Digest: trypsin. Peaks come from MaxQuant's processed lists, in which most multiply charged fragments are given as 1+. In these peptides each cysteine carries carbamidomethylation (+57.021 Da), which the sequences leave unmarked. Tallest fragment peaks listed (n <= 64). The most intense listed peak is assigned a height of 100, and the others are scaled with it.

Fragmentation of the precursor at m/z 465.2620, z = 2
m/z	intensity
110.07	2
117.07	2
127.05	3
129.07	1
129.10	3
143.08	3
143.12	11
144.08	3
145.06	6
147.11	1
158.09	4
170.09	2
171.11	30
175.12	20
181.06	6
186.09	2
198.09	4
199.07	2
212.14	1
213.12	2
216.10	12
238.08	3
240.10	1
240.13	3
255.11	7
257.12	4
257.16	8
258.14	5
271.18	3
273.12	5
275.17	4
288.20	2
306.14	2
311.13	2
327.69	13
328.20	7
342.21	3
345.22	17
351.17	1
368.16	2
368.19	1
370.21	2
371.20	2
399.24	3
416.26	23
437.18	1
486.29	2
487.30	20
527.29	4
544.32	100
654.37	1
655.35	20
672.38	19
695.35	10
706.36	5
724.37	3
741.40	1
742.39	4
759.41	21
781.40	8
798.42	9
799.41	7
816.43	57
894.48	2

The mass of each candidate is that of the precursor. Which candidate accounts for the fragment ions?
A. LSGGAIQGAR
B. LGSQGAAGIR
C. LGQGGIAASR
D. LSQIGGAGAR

The answer is B. b and y ions that find a matching peak: 5 for A, 11 for B, 4 for C and 2 for D.

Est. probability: 0.99
Identified fragments: y1 +R (175.12) | y2 +I (288.20) | y3 +G (345.22) | y4 +A (416.26) | y5 +A (487.30) | y6 +G (544.32) | y7 +Q (672.38) | y8 +S (759.41) | y9 +G (816.43) | b2 +LG (171.11) | b3 +S (258.14) | y1-NH3 (158.09) | y2-NH3 (271.18) | y3-NH3 (328.20) | y4-NH3 (399.24) | y6-NH3 (527.29) | y7-NH3 (655.35) | y8-H2O (741.40) | y8-NH3 (742.39) | y8-H2O^2 (371.20) | y9-H2O (798.42) | y9-NH3 (799.41) | b3-H2O (240.13) | b4-H2O (368.19) | a2 (143.12) | internal GS-CO (117.07) | internal GS-H2O (127.05) | internal GA (129.07) | internal AA (143.08) | internal GS (145.06) | internal QG (186.09) | internal SQ-H2O (198.09) | internal SQ (216.10) | internal GSQ-H2O (255.11) | internal QGA (257.12) | internal GSQ (273.12)